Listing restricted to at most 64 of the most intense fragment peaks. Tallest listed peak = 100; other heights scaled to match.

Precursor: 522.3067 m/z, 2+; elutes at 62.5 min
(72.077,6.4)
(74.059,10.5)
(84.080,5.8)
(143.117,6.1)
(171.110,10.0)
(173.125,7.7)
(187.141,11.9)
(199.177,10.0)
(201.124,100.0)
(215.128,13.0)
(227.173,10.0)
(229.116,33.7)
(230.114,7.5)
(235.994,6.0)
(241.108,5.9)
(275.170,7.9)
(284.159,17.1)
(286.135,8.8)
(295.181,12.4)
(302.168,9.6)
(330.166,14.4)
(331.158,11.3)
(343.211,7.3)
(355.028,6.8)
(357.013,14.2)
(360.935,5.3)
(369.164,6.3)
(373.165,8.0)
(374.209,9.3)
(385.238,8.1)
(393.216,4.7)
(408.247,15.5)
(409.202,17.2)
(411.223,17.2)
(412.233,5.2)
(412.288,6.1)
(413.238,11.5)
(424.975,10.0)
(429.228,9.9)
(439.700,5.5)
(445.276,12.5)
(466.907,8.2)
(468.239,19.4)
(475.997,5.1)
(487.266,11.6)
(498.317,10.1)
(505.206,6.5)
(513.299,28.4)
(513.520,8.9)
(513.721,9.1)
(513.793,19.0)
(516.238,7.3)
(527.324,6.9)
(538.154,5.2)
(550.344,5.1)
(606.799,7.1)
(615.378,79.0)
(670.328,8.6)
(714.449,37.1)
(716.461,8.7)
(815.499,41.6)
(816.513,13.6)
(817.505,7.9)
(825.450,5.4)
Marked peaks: 275.170 -> y3 +GAK; 445.276 -> y5 +GL; 615.378 -> y7 +GI; 714.449 -> y8 +V; 815.499 -> y9 +T; 408.247 -> y9^2+; 229.116 -> b2 +DL; 330.166 -> b3 +T; 429.228 -> b4 +V; 411.223 -> b4-H2O; 468.239 -> b5-H2O; 201.124 -> a2; 302.168 -> a3; 513.299 -> precursor-H2O^2+; 513.793 -> precursor-NH3^2+; 143.117 -> internal-GI-CO; 171.110 -> internal-GI; 74.059 -> T immonium; 84.080 -> K-NH3 immonium
Top hit: DLTVGIGLGAK - 0.99
Modifications: none | Chemical formula: C46H82N12O15 | Monoisotopic mass: 1042.6023 Da | Precursor mass error: -3.3 ppm | Share of listed intensity explained: 55% | Backbone bonds with an ion: 5 of 10 | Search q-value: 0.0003 | Protein match: Uncharacterized protein (HFX_4034, I3R919) | Taxon: Haloferax mediterranei | Neutral mass: 1042.599 Da | Residues whose order the peaks leave open: D1-L2, G5-I6, G7-L8, G9-K11

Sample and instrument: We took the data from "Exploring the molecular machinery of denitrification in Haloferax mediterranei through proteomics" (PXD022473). Species of origin: Haloferax mediterranei ATCC 33500. Sample conditions: strain: R-4 (ATCC 33500); material: membrane fraction (detergent micelles); genotype: wild type; treatment: anaerobic with 50 mM nitrate (denitrifying); time: 6 days anaerobic incubation; medium: 20% salt water with 0.5% yeast extract; extract: Triton X-100 solubilised membrane proteins; method: reversed-phase peptide LC, positive ESI QTOF, Auto MS/MS. The proteins underwent trypsin digestion. Fragmentation type: CID.